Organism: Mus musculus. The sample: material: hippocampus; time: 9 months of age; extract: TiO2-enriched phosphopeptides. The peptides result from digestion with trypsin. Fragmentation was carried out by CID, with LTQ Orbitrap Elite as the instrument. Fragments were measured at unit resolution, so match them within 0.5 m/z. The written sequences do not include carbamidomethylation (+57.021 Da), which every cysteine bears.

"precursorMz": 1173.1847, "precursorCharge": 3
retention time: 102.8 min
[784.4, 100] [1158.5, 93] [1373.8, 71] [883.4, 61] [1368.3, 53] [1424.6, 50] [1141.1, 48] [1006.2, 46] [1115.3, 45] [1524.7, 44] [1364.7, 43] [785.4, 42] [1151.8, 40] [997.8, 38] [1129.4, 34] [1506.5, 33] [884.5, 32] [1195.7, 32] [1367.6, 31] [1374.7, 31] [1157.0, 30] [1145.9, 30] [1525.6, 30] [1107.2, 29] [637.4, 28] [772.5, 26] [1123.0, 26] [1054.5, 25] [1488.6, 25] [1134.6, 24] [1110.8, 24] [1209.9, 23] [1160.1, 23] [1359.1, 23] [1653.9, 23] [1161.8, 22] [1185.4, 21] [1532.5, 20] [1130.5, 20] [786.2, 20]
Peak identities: [(637.4, "y5"), (784.4, "y6 +F"), (883.4, "y7 +V"), (997.8, "y16^2"), (1110.8, "y18^2 +LI"), (1373.8, "y23^2"), (1424.6, "y24^2 +T"), (1488.6, "y25^2 +E"), (1532.5, "y26^2 +S"), (772.5, "b7"), (1524.7, "b14"), (1653.9, "b15 +E"), (1367.6, "b24^2"), (1359.1, "b24-H2O^2 or b24-NH3^2"), (785.4, "y6+i"), (884.5, "y7+i"), (1525.6, "b14+i")]
Top hit: EVPESETPVDTNLIELDT(ph)NDDDIVFEDFAR
Probability correct: 0.80